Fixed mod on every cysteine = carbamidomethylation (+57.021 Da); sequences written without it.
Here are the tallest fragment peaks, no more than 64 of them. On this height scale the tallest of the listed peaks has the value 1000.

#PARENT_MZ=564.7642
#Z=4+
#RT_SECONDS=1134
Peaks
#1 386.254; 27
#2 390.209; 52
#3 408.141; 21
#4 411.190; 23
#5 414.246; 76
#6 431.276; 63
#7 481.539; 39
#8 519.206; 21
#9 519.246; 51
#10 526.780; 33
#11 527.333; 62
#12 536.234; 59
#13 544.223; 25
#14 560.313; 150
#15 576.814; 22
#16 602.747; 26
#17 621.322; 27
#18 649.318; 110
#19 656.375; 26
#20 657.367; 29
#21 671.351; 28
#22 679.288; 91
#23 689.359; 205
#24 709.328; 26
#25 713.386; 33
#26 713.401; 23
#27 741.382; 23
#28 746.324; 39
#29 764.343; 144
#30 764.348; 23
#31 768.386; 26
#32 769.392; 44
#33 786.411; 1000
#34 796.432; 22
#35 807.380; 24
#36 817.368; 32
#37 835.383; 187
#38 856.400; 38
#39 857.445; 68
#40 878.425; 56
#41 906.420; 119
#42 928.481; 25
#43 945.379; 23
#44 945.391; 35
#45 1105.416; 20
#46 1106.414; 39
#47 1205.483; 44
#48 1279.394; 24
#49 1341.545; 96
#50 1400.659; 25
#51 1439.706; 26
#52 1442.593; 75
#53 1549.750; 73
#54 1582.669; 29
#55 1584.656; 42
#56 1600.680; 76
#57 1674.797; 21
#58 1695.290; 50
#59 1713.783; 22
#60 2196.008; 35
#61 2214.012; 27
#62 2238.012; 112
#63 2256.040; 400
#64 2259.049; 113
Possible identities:
1. RTGVLEGTTHVCEHCEGTGR (0.99)
PTMs: only the fixed ones
Elemental formula: C89H146N32O33S2
Error: +4.7 ppm
Explained intensity: 27%
Neutral mass: 2255.028 Da
Residues the ladder does not order: R1-V4, E13-H14, G17-R20
Marked peaks:
a4	386.25
y4	390.21
b4	414.25
y12(3+)	481.54
y5	519.25
b10(2+)	526.78
b5	527.33
y10(2+)	602.75
b6	656.38
y6	679.29
b7	713.40
b8-18	796.43
y8	945.38
y9	1105.42
y11	1341.55
y12	1442.59
y14-18	1582.67
y14	1600.68
p	2256.04

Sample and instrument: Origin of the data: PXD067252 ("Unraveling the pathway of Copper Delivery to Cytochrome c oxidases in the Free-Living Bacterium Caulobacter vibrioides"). organism=Caulobacter vibrioides NA1000. Experimental condition: strain: NA1000; material: whole cells. The protease used was trypsin. The instrument in this experiment was timsTOF Pro.